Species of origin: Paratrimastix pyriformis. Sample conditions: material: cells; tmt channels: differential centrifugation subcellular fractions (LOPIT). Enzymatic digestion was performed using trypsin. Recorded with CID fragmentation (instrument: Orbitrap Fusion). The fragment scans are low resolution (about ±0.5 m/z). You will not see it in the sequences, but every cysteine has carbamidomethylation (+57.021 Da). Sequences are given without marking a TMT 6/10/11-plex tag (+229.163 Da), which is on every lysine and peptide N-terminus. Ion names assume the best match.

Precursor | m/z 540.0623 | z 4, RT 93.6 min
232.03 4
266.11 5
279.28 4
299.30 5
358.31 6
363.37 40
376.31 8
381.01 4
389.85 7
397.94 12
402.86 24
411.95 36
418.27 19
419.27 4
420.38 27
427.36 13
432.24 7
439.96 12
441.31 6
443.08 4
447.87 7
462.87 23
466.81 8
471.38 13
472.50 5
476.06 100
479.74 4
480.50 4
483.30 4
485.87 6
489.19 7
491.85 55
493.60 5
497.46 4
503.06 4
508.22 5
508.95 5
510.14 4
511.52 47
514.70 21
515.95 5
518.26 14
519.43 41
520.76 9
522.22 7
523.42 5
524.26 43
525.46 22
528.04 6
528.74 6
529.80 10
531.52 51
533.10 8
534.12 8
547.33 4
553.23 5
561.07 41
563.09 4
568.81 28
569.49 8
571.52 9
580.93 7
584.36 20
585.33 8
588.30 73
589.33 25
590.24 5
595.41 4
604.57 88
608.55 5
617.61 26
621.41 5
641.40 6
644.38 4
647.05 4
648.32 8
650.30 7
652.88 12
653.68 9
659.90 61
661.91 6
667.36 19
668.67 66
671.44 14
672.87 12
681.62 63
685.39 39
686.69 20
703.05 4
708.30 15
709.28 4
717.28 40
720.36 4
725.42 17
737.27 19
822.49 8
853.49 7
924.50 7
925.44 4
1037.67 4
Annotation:
  232.03 y2 +GR
  418.27 y3 +W
  531.52 y4 +I
  588.30 y5 +G
  725.42 y6 +H
  363.37 y6 2+
  853.49 y8 +GA
  427.36 y8 2+
  924.50 y9 +A
  462.87 y9 2+
  1037.67 y10 +L
  519.43 y10 2+
  568.81 y11 2+ +V
  604.57 y12 2+ +A
  668.67 y13 2+ +Q
  737.27 y14 2+ +H
  491.85 y14 3+
  358.31 b2 +GA
  471.38 b3 +I
  584.36 b4 +L
  685.39 b5 +T
  822.49 b6 +H
  411.95 b6 2+
  476.06 b7 2+ +Q
  511.52 b8 2+ +A
  561.07 b9 2+ +V
  617.61 b10 2+ +L
  652.88 b11 2+ +A
  681.62 b12 2+ +G
  717.28 b13 2+ +A
  524.26 b14 3+ +H
  667.36 b5-H2O
  419.27 y3 13C
  472.50 b3 13C
  585.33 b4 13C
  589.33 y5 13C
  925.44 y9 13C
Match: GAILTHQAVLAGAHGIWGR 0.99
Mass error: +1.4 ppm | Cleavages seen: 16 of 18 | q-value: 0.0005 | From protein: Long chain acyl-CoA synthetase 7 (PAPYR_4319, A0ABQ8UPX8) | Position in protein: 323-341 | Organism: Paratrimastix pyriformis | Termini: one end was not made by the enzyme